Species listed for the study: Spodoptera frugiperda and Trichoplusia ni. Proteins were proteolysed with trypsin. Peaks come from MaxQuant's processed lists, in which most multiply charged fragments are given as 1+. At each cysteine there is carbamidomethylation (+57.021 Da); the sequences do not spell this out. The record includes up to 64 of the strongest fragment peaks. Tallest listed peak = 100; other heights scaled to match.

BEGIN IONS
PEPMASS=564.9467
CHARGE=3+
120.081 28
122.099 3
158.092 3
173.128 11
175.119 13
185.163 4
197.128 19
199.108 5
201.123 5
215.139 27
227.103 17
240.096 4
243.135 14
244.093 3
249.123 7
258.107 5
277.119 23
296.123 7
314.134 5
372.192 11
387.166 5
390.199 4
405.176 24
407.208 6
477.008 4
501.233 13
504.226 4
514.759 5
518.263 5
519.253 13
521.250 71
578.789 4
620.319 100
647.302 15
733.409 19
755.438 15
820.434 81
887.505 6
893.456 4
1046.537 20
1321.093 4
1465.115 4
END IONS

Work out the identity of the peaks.
y1 175.12; y3 407.21; y4 521.25; y5 620.32; y6 733.41; y7 820.43; y9 1046.54; b2 243.14; b3 390.20; b4 519.25; b5 647.30; y1-NH3 158.09; y4-NH3 504.23; y9-H2O^2+ 514.76; y10-H2O^2+ 578.79; b3-H2O 372.19; b4-H2O 501.23; a2 215.14; internal SI-CO 173.13; internal PE-CO 199.11; internal SI 201.12; internal PE 227.10; internal EQ-H2O 240.10; internal FE-CO 249.12; internal EQ 258.11; internal FE 277.12; internal PES-H2O 296.12; internal PES 314.13; internal FEQ-H2O 387.17; internal FEQ 405.18; internal IFEQ 518.26; F immonium 120.08

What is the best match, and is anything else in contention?
EIFEQPESIVNTMR
Estimated probability: 0.99

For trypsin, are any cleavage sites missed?
No.

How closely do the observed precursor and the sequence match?
-0.4 ppm, based on a calculated m/z of 564.9469.

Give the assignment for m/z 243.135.
Peak at m/z 243.135, assigned b2: the first 2 residues (EI), charge 1+.